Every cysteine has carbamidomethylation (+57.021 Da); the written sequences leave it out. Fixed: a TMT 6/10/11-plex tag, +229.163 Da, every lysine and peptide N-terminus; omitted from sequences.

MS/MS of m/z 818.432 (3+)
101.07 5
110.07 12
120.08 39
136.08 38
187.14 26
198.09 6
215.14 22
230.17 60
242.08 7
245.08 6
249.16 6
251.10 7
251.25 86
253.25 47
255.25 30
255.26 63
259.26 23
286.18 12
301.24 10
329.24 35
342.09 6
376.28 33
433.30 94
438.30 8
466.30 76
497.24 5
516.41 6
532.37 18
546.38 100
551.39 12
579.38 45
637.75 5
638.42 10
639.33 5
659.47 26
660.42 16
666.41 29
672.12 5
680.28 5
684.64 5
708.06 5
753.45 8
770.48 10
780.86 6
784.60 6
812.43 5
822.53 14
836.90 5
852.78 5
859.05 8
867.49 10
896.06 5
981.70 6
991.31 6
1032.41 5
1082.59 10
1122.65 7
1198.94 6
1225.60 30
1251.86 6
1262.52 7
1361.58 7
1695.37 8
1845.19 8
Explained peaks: 376.28 y1 +K | 433.30 y2 +G | 546.38 y3 +I | 659.47 y4 +I | 822.53 y5 +Y | 329.24 b1 +V | 466.30 b2 +H | 579.38 b3 +L | 666.41 b4 +S | 753.45 b5 +S | 867.49 b6 +N | 1225.60 b9 +NED | 301.24 a1 | 438.30 a2 | 551.39 a3 | 638.42 a4 | 812.43 precursor-H2O+++ | 245.08 internal ED | 110.07 Imm-H | 120.08 Imm-F | 136.08 Imm-Y | 230.17 tag ion
Candidate: VHLSSNNEDFGSDYIIGK 0.99
Chemical formula: C103[13C]8H171N25[15N]2O35 | Calculated monoisotopic mass: 2452.2640 Da | Cleavages seen: 12 of 17 | Neutral mass: 2452.274 Da

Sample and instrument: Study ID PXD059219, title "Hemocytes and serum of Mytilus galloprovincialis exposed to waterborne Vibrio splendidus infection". organism=Mytilus galloprovincialis. The sample: run type: fraction series; material: hemocytes; tmt mix: 5 control and 5 Vibrio splendidus infected pools; fraction: high pH fraction 6. The digestion used trypsin. Source instrument: LTQ Orbitrap Elite.